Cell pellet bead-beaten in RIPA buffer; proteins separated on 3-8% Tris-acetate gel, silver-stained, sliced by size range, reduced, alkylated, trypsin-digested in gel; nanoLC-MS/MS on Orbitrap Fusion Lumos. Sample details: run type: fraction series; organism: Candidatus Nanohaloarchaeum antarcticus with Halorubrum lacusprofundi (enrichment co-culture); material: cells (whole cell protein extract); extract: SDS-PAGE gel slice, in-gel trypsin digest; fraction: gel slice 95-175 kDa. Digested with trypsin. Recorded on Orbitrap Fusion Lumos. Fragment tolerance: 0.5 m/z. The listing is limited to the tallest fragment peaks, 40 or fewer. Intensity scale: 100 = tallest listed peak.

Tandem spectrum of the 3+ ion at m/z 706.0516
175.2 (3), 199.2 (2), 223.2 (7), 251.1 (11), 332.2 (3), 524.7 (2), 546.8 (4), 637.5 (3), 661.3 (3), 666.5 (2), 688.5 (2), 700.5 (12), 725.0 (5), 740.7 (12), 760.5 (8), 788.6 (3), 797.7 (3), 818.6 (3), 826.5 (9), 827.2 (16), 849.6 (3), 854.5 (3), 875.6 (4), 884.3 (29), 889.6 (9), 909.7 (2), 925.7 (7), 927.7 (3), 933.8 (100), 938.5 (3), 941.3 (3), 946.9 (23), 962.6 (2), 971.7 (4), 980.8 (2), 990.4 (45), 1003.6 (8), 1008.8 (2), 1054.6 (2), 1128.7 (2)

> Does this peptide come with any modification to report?
No modifications to list.

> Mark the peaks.
175.2: y1
740.7: y12(2+)
826.5: y14(2+)
884.3: y15(2+)
933.8: y16(2+)
990.4: y17(2+)
251.1: b2
637.5: b6
849.6: b8
962.6: b9
971.7: b17(2+)
332.2: b3-18
223.2: a2
700.5: p-18(3+)

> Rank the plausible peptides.
HLVDGDIVIFNRQPSLHR
Certainty: firm

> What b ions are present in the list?
b2, b6, b8, b9 and b17.

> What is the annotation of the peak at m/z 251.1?
What appears at m/z 251.1 is b2, namely the first 2 residues (HL), charge 1+.

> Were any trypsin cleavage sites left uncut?
1 skipped, after R12.

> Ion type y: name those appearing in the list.
y1, y12, y14, y15, y16 and y17.